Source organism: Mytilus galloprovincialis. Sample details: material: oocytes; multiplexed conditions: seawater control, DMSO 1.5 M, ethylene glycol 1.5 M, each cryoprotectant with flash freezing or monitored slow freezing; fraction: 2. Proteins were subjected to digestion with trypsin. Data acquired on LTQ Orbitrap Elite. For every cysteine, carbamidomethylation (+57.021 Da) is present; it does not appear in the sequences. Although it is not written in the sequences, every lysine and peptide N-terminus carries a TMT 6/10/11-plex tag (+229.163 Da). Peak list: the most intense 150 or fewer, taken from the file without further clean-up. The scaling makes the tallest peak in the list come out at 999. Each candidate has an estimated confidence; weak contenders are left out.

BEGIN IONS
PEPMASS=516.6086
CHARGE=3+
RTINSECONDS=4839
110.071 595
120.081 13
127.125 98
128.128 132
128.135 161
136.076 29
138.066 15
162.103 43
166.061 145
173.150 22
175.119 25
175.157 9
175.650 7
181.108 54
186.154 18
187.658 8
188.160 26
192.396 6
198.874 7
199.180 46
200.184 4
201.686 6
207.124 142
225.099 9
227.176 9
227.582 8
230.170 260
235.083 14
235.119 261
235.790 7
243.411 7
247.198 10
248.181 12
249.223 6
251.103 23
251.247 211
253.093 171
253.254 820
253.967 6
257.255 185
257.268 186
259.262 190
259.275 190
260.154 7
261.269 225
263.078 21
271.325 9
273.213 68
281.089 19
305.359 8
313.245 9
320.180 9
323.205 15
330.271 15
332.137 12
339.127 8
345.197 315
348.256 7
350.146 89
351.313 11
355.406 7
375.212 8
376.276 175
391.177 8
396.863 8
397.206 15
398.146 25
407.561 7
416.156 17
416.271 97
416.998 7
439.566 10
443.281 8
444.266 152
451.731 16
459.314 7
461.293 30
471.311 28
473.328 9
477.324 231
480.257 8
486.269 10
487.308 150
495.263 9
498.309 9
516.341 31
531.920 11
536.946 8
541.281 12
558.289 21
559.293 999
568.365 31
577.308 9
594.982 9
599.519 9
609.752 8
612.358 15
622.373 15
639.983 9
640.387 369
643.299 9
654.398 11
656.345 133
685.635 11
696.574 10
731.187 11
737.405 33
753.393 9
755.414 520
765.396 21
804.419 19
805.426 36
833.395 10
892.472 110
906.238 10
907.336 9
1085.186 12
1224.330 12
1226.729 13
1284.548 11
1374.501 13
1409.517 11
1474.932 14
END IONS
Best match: DVDPHDYTK - 99%
Modified residues: only the fixed ones
Error: +0.4 ppm
Explained intensity: 59%
Backbone bonds with an ion: 8 of 8
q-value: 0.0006
Fragment ions: 110.071 [imm(H)]; 127.125 [reporter ion]; 128.128 [reporter ion]; 128.135 [reporter ion]; 136.076 [imm(Y)]; 207.124 [internal PH-CO]; 225.099 [internal HD-CO]; 230.170 [intact tag]; 235.119 [internal PH]; 253.093 [internal HD]; 345.197 [b1]; 350.146 [internal DPH]; 376.276 [y1]; 397.206 [b5++]; 416.156 [internal HDY]; 416.271 [a2]; 444.266 [b2]; 459.314 [y2-H2O]; 477.324 [y2]; 495.263 [y6++]; 541.281 [b3-H2O]; 559.293 [b3]; 622.373 [y3-H2O]; 640.387 [y3]; 656.345 [b4]; 737.405 [y4-H2O]; 755.414 [y4]; 892.472 [y5]